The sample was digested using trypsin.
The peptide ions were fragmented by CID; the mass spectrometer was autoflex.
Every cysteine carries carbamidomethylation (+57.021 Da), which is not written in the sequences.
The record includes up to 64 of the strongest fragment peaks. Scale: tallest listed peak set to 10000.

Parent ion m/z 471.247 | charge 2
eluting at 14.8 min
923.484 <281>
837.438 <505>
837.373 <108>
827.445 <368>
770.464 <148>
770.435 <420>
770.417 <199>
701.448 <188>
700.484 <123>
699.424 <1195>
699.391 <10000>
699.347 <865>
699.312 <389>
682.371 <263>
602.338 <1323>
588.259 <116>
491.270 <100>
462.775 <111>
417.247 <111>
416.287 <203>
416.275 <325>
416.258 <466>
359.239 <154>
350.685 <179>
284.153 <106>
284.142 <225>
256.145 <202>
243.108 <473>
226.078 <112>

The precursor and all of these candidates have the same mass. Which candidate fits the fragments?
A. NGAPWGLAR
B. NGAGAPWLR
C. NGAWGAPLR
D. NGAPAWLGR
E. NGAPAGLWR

(A)

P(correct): 0.99
Ions assigned: b3 (243.108); y3 (359.239); y4 (416.258); y5 (602.338); y6-NH3 (682.371); y6 (699.391); y7 (770.435); y8 (827.445)